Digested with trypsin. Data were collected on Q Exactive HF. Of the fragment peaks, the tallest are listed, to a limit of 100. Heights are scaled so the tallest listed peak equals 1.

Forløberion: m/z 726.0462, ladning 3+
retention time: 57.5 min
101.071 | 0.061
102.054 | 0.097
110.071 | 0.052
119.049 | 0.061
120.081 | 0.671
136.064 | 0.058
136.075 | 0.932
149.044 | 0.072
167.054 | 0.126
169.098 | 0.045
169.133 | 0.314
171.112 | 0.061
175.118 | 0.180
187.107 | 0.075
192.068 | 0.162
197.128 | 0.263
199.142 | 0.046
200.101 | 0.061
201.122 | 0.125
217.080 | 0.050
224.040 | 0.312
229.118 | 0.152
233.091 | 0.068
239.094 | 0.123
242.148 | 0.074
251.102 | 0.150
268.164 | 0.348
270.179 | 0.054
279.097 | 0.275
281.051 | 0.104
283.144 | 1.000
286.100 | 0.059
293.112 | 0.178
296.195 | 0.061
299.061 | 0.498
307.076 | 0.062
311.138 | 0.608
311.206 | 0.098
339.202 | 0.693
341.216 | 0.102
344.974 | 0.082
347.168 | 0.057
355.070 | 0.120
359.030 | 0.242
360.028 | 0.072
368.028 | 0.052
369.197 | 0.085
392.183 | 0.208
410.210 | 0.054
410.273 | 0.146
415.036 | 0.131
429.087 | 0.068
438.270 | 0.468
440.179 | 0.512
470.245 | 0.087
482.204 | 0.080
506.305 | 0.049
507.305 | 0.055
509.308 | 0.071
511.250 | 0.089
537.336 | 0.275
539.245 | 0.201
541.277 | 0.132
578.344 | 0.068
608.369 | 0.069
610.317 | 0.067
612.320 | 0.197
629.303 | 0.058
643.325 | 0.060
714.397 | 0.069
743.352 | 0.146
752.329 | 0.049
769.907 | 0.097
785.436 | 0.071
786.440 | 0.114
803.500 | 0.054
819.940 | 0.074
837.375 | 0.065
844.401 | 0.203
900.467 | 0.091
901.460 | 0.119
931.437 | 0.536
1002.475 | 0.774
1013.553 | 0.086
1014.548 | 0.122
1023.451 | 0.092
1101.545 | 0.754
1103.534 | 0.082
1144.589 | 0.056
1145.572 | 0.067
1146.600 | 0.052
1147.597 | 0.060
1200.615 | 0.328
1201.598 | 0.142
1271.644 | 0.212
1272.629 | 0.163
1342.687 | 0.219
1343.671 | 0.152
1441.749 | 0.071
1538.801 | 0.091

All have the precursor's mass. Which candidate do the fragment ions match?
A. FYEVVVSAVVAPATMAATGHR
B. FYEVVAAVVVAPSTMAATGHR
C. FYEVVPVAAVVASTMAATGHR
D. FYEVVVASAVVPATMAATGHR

Answer: C
Looking at matched b and y ions, we get 12 for A, 13 for B, 19 for C and 12 for D.

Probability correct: 99%
Fragment annotation: a2+ (283.144), imm. Y (136.075), y10+ (1002.475), y11+ (1101.545), internal PVAA (339.202), imm. F (120.081), b2+ (311.138), y9+ (931.437), b3+ (440.179), internal PVAAV (438.270), internal PVA (268.164), y12+ (1200.615), internal VP-CO (169.133), internal PVAAVV (537.336), internal VP (197.128), y14+ (1342.687), y13+ (1271.644), internal YEV (392.183), y8+ (844.401), b4+ (539.245), y6+ (612.320), y1+ (175.118), internal YE (293.112), internal EV (229.118), y7+ (743.352), y5+ (541.277), internal EV-CO (201.122), internal VAAV (341.216), y16++ (769.907), imm. E (102.054), y16+ (1538.801), a4+ (511.250), y4+ (470.245), y3+ (369.197), internal VAA (242.148), y15+ (1441.749), internal VA (171.112), internal VVP (296.195), internal AVV (270.179), imm. H (110.071), internal VV (199.142)